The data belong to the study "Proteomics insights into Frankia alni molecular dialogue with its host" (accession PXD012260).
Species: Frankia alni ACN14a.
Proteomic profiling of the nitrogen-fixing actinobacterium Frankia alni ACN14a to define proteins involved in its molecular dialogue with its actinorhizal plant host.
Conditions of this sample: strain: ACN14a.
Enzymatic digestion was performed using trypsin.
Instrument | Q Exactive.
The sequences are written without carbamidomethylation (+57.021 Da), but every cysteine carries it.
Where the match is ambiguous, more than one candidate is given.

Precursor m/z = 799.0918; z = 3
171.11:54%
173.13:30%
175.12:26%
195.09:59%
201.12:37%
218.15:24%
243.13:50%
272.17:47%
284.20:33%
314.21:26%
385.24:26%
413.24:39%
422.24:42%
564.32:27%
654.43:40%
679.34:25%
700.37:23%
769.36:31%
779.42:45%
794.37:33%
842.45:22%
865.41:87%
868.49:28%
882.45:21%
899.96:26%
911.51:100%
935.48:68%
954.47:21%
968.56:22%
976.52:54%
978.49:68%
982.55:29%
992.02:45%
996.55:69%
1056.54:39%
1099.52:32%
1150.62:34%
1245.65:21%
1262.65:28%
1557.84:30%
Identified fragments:
y2	218.15
y4	422.24
y6	564.32
y7	679.34
y8	794.37
y9	865.41
y10	978.49
y13	1245.65
y15++	700.37
y17++	842.45
y18++	899.96
y19++	935.48
y20++	992.02
y21++	1056.54
b2	171.11
b3	284.20
b4	413.24
b8	868.49
b9	996.55
b11	1150.62
y2-NH3	201.12
a4	385.24
a9	968.56
internal IE	243.13
Matches:
1) AVIELADRQPGPGLLADDAAGFAK [99%]
Formula: C106H171N29O34
Backbone bonds with an ion: 16 of 23
Protein match: glycogen phosphorylase (glgP, Q0RDG0)
Protein's organism: Frankia alni
Residues the ladder does not order: A1-V2, P10-G11, P12-L14, G21-F22, A23-K24